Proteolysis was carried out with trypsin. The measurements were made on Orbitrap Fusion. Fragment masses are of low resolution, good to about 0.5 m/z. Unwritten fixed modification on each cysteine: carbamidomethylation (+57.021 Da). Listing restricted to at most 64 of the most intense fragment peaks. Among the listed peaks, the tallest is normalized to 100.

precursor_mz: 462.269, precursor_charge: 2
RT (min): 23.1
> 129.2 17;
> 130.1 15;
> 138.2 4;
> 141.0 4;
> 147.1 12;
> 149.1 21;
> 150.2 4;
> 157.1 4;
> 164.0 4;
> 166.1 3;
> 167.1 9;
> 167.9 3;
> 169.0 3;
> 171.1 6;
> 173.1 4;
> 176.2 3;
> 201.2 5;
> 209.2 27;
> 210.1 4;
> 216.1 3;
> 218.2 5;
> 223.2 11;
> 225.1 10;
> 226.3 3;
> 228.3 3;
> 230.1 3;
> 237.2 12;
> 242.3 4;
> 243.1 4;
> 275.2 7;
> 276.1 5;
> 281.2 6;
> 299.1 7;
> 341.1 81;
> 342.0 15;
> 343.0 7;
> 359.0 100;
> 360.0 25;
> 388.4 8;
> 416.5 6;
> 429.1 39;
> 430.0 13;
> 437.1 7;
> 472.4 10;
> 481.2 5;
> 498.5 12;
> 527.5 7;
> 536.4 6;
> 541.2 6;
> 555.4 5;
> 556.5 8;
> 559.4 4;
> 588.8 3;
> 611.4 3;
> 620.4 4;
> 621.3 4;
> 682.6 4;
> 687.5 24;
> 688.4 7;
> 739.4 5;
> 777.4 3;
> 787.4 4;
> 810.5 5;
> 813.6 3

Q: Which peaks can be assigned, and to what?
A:
| m/z | ion |
|---|---|
| 147.1 | y1 +K |
| 218.2 | y2 +A |
| 275.2 | y3 +G |
| 388.4 | y4 +L |
| 687.5 | y7 +AEV |
| 237.2 | b2 +HV |
| 536.4 | b5 +AEV |
| 777.4 | b8 +LGA |
| 129.2 | y1-H2O |
| 201.2 | y2-NH3 |
| 209.2 | a2 |

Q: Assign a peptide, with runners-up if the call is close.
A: HVAEVLGAK
Assignment confidence: very strong, 99%

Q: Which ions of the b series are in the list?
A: b2, b5 and b8.